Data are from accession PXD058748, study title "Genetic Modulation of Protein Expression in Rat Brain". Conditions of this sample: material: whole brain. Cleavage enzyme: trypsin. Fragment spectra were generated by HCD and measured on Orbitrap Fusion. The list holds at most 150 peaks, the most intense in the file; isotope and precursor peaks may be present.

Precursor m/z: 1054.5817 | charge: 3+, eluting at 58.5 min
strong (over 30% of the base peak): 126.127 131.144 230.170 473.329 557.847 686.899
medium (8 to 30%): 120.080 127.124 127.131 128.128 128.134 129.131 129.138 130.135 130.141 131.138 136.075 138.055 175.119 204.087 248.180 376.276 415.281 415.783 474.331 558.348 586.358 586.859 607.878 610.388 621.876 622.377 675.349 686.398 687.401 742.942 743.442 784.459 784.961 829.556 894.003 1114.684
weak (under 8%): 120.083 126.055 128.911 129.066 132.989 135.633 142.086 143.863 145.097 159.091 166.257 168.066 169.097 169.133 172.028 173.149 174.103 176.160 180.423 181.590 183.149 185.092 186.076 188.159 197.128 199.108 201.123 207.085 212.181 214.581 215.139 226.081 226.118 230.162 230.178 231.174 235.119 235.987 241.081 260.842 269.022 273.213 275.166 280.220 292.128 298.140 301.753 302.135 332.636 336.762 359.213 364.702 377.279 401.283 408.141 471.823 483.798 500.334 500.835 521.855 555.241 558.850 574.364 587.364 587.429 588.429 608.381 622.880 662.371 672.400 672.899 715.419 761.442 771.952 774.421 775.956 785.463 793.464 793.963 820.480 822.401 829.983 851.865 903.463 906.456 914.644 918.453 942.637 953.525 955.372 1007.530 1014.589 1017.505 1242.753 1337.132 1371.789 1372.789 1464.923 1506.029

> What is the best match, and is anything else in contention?
(tmt)-K(tmt)IEIGDGAELTAEFLYDEVHPK(tmt)
Reliability: 99%

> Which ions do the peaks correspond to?
y_2	473.329
cleaved tag	230.170
b_9++ M+1	686.899
reporter	131.144
b_6++	557.847
reporter	126.127
b_9++	686.398
y_1	376.276
reporter	127.131
reporter	131.138
reporter	130.135
reporter	129.138
reporter	130.141
reporter	128.134
reporter	127.124
reporter	128.128
reporter	129.131
y_2 M+1	474.331
b_8++	621.876
b_6++ M+1	558.348
b_7++	586.358
imm F	120.080
b_11-H2O++	784.459
b_7++ M+1	586.859
b_3++	415.281
b_8++ M+1	622.377
b_3++ M+1	415.783
b_11-H2O++ M+1	784.961
imm Y	136.075
b_9++ M+2	687.401
b_10++	742.942
b_6	1114.684
b_10++ M+1	743.442
y_3	610.388
b_3	829.556
b_1	587.429
b_9 M+1	1372.789
LT-H2O internal	197.128
b_11++	793.464
b_9	1371.789
b_6++ M+2	558.850
b_4++	471.823
cleaved tag M+1	231.174
b_11++ M+1	793.963
LT internal	215.139
b_4	942.637
b_8	1242.753
b_11-H2O++ M+2	785.463
b_8++ M+2	622.880
YDE internal	408.141
TAE internal	302.135
b_7++ M+2	587.364
y_6	953.525
b_5++	500.334
b_1 M+1	588.429
y_1 M+1	377.279
a_4	914.644
b_5++ M+1	500.835
HP internal	235.119
GA internal	129.066

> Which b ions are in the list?
b1, b3, b4, b5, b6, b7, b8, b9, b10 and b11.

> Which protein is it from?
Protein tyrosine kinase 9-like (A6-related protein) (Predicted), isoform CRA_a (Ptk9l_predicted, A6I2Q0), residues 196 to 217; number of other genes with the same peptide: 1.

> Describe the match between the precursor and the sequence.
The calculated value is m/z 1054.5828, and the resulting error is -1.0 ppm.